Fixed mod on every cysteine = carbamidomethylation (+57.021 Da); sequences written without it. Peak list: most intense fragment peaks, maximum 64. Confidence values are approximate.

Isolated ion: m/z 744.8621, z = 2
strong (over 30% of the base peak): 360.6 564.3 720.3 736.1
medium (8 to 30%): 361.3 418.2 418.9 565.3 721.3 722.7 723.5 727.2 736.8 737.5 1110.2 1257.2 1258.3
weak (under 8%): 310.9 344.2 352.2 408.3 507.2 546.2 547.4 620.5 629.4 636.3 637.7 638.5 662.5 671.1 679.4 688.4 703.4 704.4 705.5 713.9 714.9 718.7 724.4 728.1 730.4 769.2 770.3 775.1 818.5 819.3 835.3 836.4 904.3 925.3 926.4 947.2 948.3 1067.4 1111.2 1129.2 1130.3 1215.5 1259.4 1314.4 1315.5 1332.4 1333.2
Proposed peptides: {"ITFYEDRGFQGR": "secure, 99%"}
Calculated mass: 1487.7157 Da | Explained intensity: 56% | Bond coverage: 4 of 11 | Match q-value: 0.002 | Precursor neutral mass: 1487.710 Da | Order not shown by the fragments: T2-E5, G8-R12
Interpreted peaks: [(344.2, "b3-H2O+"), (360.6, "y6++"), (418.2, "y7++"), (546.2, "y5-H2O+"), (564.3, "y5+"), (565.3, "y5+ M+1"), (636.3, "b5-H2O+"), (688.4, "y11++"), (720.3, "y6+"), (721.3, "y6+ M+1"), (736.1, "parent-H2O++"), (736.8, "parent-NH3++"), (769.2, "b6+"), (770.3, "b6+ M+1"), (835.3, "y7+"), (836.4, "y7+ M+1"), (925.3, "b7+"), (926.4, "b7+ M+1")]

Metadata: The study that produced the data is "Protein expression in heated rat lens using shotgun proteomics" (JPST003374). The digesting enzyme was trypsin. Which instrument and fragmentation? LTQ Orbitrap and CID. MS2 resolution: low (0.5 m/z tolerance).